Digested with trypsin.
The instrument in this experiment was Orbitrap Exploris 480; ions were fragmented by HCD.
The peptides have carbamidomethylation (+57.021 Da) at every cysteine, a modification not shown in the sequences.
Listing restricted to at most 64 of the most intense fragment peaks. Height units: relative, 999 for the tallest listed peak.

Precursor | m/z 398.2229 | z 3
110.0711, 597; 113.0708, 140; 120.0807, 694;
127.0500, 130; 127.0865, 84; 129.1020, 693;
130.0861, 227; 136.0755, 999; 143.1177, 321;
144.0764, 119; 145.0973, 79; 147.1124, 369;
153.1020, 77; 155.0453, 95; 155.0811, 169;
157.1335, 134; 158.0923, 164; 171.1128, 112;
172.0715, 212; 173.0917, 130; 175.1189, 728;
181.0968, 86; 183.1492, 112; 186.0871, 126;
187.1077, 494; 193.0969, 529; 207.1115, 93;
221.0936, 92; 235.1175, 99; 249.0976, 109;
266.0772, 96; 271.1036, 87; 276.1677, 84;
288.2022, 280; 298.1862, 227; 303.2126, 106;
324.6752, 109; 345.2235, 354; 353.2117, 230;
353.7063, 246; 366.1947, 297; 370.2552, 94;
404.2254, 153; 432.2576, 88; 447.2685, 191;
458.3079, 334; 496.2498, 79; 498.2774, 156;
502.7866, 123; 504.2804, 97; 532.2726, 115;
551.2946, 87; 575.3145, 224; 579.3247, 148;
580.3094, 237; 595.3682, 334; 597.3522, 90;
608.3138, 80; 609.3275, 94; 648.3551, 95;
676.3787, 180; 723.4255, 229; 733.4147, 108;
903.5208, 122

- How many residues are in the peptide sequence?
  Its length is 11 residues.

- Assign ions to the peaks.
  175.12 y1, 345.22 y3, 458.31 y4, 595.37 y5, 298.19 y5 2+, 723.43 y6, 447.27 y8 2+, 172.07 b2, 158.09 y1-NH3, 353.71 y6-NH3 2+, 502.79 y9-NH3 2+, 155.05 b2-NH3, 144.08 a2, 110.07 Imm-H

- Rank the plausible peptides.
  NGQGIQHIAVR
ID confidence: 0.99